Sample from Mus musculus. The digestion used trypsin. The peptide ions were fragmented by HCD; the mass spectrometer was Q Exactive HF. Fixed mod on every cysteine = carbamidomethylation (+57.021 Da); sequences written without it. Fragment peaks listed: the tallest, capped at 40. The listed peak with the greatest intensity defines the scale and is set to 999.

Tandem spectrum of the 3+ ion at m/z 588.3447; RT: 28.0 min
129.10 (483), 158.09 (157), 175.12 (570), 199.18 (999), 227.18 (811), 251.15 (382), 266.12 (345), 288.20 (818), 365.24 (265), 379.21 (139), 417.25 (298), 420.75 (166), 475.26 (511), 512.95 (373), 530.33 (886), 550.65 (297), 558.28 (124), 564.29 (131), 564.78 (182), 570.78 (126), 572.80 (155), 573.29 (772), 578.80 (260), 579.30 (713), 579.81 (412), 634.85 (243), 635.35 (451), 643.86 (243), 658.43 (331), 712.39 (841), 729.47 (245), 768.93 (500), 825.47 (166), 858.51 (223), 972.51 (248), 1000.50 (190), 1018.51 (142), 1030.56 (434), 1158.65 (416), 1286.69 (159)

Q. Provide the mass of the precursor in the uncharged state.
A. Taking the proton mass 1.00728 off the m/z and then multiplying by 3 gives 1762.012 Da.

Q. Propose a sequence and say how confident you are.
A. ILIHQKGDEAKLEIR, 99%

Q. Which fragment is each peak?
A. 199.18 [a2]; 530.33 [y4]; 712.39 [y12^2+]; 288.20 [y2]; 227.18 [b2]; 175.12 [y1]; 475.26 [y12^3+]; 768.93 [y13^2+]; 635.35 [y11-NH3^2+]; 1030.56 [y9]; 1158.65 [y10]; 251.15 [internal-IH]; 512.95 [y13^3+]; 266.12 [internal-HQ]; 658.43 [y5]; 417.25 [y3]; 550.65 [y14^3+]; 365.24 [y6^2+]; 729.47 [y6]; 634.85 [y11-H2O^2+]; 643.86 [y11^2+]; 858.51 [y7]; 825.47 [y14^2+]; 420.75 [y7-H2O^2+]; 158.09 [y1-NH3]; 379.21 [internal-IHQ]